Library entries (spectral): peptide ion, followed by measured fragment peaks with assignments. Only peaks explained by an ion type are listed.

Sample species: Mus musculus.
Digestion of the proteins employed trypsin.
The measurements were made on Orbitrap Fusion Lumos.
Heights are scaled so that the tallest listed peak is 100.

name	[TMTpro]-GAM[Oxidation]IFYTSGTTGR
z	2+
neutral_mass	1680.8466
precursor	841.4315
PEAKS
[112.087, 17] (immonium R-NH3) | [120.081, 19] (immonium F) | [136.075, 22] (immonium Y) | [158.092, 33] (y1-NH3) | [175.118, 79] (y1) | [215.114, 14] (y2-NH3)
[232.140, 43] (y2) | [305.214, 38] (cleaved tag) | [316.161, 55] (y3-NH3) | [333.188, 27] (y3) | [362.235, 61] (b1) | [405.278, 34] (a2)
[417.209, 25] (y4-NH3) | [433.273, 95] (b2) | [491.255, 60] (y5) | [516.310, 75] (b3-CH4SO) | [561.260, 36] (y6-NH3) | [578.289, 82] (y6)
[580.308, 30] (b3) | [629.393, 56] (b4-CH4SO) | [661.327, 15] (y7-H2O) | [662.310, 46] (y7-NH3) | [679.336, 32] (y7) | [693.393, 36] (b4)
[776.462, 71] (b5-CH4SO) | [832.418, 15] (parent-H2O 2+) | [939.525, 21] (b6-CH4SO) | [989.467, 100] (y9) | [1003.524, 21] (b6) | [1085.529, 22] (y10-NH3)
[1102.551, 100] (y10) | [1185.587, 56] (y11-CH4SO) | [1230.620, 17] (b9-H2O) | [1256.625, 42] (y12-CH4SO)
$$$$
Match probability: 99%